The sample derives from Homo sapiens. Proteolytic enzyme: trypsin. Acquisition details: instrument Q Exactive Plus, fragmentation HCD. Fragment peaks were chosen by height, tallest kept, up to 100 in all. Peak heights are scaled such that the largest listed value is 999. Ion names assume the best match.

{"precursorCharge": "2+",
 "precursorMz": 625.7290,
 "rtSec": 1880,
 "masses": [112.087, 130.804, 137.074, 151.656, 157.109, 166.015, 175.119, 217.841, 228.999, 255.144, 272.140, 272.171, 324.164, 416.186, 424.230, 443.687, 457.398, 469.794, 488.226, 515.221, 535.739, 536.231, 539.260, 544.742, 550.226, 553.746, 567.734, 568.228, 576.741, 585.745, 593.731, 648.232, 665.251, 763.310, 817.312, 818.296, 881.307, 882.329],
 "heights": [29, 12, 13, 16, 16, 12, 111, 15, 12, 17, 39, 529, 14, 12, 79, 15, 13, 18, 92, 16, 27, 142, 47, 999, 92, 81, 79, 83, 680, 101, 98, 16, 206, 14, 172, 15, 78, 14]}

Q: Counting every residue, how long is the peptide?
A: Residues: 9.

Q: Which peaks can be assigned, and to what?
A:
mz,ion
112.087,immonium R-17
157.109,y1-18
175.119,y1
255.144,y2-17
272.171,y2
488.226,y4-98
550.226,b4
576.741,prec-98(2+)
593.731,prec-64(2+)
648.232,b5-17
665.251,b5
881.307,b7-98

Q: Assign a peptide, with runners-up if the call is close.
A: {"RDYDDM(+15.99)S(+79.97)PR": 0.99}

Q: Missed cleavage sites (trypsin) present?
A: The missed-cleavage count is 1, with no cut after R1.

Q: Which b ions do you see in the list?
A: b4 and b5.